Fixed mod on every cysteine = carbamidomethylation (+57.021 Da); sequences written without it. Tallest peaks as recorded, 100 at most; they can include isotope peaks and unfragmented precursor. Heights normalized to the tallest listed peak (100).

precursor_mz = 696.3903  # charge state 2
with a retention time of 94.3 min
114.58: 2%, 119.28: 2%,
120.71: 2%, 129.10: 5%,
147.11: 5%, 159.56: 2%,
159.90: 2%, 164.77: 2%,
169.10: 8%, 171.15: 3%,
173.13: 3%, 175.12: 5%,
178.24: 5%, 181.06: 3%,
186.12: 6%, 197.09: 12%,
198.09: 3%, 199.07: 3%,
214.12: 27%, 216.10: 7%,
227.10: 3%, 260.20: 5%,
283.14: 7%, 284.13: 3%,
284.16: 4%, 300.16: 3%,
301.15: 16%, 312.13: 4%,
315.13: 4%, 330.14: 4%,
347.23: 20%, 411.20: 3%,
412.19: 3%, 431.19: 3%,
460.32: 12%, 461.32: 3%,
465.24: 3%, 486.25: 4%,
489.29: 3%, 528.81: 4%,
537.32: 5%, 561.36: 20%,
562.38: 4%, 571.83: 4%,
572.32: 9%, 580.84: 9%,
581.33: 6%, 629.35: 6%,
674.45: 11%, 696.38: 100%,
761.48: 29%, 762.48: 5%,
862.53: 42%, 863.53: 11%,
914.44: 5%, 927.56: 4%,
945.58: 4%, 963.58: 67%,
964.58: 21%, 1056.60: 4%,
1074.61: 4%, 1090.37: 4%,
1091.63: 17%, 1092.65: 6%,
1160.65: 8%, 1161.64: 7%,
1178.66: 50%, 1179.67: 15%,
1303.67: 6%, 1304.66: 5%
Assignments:
963.58: y9
1178.66: y11
862.53: y8
761.48: y7
214.12: b2
964.58: y9 13C
561.36: y5
347.23: y3
1091.63: y10
301.15: b3
1179.67: y11 13C
197.09: b2-NH3
460.32: y4
674.45: y6
863.53: y8 13C
580.84: y11-H2O 2+
1160.65: y11-H2O
216.10: SQ internal
283.14: b3-H2O
1161.64: y11-H2O 13C
581.33: y11-H2O 2+ 13C
186.12: a2
1092.65: y10 13C
537.32: y10-H2O 2+
762.48: y7 13C
147.11: y1
260.20: y2
129.10: y1-H2O
1074.61: y10-NH3
330.14: NSQ internal
312.13: NSQ-H2O internal
945.58: y9-H2O
411.20: b4-H2O
284.13: b3-NH3
461.32: y4 13C
198.09: SQ-H2O internal
ID: VNSQTTSITLSLK
Posterior probability: 0.99
Competing matches: none close
PTMs: none; Matched intensity: 68%; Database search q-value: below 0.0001; Protein match: AP complex subunit beta (apb-1, Q9N4F3); Protein positions: 924-936; Protein's organism: Caenorhabditis elegans; Residues whose order the peaks leave open: V1-N2

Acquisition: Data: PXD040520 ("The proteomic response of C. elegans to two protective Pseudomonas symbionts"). Sample from Caenorhabditis elegans. Recorded for this sample: material: whole body; genotype: wild type; treatment: Pseudomonas lurida MYb11; time: 12 h post L4 (young adult); medium: peptone-free medium plates. The proteins underwent trypsin digestion. How were the spectra acquired? On Orbitrap Fusion Lumos, using HCD.